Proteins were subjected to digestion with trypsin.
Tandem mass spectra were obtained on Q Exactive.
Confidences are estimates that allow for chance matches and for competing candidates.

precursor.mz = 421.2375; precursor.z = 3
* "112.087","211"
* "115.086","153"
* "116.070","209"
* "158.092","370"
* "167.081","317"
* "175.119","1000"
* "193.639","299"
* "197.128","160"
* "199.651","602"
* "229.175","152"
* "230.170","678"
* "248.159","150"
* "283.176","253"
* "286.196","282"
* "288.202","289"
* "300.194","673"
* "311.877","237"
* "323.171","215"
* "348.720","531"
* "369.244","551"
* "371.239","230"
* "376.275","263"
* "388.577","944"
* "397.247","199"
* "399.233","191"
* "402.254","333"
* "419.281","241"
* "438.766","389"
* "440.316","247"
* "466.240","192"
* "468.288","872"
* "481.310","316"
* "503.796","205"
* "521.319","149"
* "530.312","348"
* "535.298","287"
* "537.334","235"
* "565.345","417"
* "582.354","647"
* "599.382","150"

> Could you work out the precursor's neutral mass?
Multiplying (m/z − 1.00728) by 3 gives a neutral mass of 1260.691 Da.

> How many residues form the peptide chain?
Peptide length = 8 residues.

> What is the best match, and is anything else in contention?
[+229.1629]-RVNPPT[+79.9663]LR, probability 0.99

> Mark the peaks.
y1+ (175.119) | y2+ (288.202) | b1++ (193.639) | b3+ (599.382) | b3++ (300.194) | b4++ (348.720) | b5++ (397.247) | y1-NH3+ (158.092) | y3-H3PO4+ (371.239) | y4-H3PO4+ (468.288) | y5-H3PO4+ (565.345) | y5-H3PO4++ (283.176) | b3-NH3+ (582.354) | b6-H3PO4++ (438.766) | p-H3PO4+++ (388.577) | immonium R-NH3 (112.087) | whole tag (230.170)

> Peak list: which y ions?
y1 and y2.

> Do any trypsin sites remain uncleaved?
Yes; the enzyme missed 1, after R1.

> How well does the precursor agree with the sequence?
Since the calculated m/z is 421.2375, the error works out to 0.0 ppm.

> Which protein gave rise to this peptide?
Inverted formin-2 (INF2, Q27J81), residues 556 to 563.